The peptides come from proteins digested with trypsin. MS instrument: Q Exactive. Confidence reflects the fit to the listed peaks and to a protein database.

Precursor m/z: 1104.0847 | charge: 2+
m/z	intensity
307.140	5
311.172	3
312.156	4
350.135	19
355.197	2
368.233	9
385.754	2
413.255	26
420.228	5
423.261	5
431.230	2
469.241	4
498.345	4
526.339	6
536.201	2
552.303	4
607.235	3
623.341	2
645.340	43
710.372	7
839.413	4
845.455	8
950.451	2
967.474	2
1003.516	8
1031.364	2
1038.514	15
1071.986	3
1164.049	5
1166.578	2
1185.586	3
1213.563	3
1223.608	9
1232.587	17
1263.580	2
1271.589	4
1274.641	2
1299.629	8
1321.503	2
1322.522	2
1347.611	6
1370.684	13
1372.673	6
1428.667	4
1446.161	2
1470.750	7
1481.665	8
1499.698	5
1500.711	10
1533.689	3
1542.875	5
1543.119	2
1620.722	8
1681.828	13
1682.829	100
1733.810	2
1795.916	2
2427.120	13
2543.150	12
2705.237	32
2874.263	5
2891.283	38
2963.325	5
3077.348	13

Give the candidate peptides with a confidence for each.
1. ILWLPDVFGYSASLPQIC[Carbamidomethyl]K | near certain

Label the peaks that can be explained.
* 307.140 = y2+
* 420.228 = y3+
* 645.340 = y5+
* 845.455 = y7+
* 1003.516 = y9+
* 1166.578 = y10+
* 1223.608 = y11+
* 1370.684 = y12+
* 1681.828 = y15+
* 413.255 = b3+
* 526.339 = b4+
* 498.345 = a4+
* 312.156 = internal PDV

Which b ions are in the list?
b3 and b4.

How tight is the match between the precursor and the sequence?
Theoretical m/z = 1104.0821, thus error = +2.4 ppm.